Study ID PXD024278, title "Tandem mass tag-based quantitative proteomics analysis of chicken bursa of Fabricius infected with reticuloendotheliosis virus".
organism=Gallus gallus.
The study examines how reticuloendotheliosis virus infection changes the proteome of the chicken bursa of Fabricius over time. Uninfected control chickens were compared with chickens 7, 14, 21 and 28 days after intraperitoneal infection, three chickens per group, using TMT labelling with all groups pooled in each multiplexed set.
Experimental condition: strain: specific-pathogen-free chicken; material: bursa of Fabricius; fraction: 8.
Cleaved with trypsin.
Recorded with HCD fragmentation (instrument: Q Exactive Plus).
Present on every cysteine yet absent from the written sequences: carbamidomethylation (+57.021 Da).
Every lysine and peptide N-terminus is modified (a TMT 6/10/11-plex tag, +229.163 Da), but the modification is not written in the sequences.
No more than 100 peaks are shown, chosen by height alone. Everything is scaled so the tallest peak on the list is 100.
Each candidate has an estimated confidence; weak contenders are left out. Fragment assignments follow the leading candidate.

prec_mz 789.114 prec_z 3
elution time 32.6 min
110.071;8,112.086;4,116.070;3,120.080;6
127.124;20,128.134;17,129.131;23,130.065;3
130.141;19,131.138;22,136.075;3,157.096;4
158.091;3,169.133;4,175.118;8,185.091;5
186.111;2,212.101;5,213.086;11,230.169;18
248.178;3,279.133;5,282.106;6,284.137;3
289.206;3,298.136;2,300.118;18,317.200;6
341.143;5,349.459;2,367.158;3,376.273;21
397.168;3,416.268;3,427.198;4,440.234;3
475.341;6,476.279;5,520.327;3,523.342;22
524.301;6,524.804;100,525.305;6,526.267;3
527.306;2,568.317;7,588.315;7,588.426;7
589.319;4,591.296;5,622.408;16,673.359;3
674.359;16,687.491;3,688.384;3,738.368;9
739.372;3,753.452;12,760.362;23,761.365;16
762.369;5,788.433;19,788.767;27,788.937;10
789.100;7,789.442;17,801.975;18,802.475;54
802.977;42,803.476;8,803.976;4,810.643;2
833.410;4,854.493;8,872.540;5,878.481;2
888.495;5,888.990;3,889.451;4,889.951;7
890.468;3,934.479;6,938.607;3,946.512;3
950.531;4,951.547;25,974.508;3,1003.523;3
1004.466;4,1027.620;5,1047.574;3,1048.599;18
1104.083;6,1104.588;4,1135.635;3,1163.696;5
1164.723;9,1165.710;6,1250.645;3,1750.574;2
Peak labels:
- y(1), 376.273
- y(2), 475.341
- y(3), 588.426
- y(4), 687.491
- y(7), 1027.620
- b(3), 591.296
- b(4), 738.368
- b(6), 934.479
- b(7), 1047.574
- a(1), 317.200
- immonium F, 120.080
- immonium Y, 136.075
- cleaved tag, 230.169
- reporter ion, 127.124
- reporter ion, 128.134
- reporter ion, 129.131
- reporter ion, 130.141
- reporter ion, 131.138
- b(4) M+1, 739.372
First choice: DM(+15.99)VFPVIQYPNEVIVK - fairly confident, 90%
Modifications: oxidation on M2; Elemental formula: C105[13C]8H179N21[15N]2O29S; Bond coverage: 9 of 15; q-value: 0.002; Neutral mass: 2364.320 Da; Residues whose order the peaks leave open: D1-V3, P5-V6, Q8-Y9, P10-E12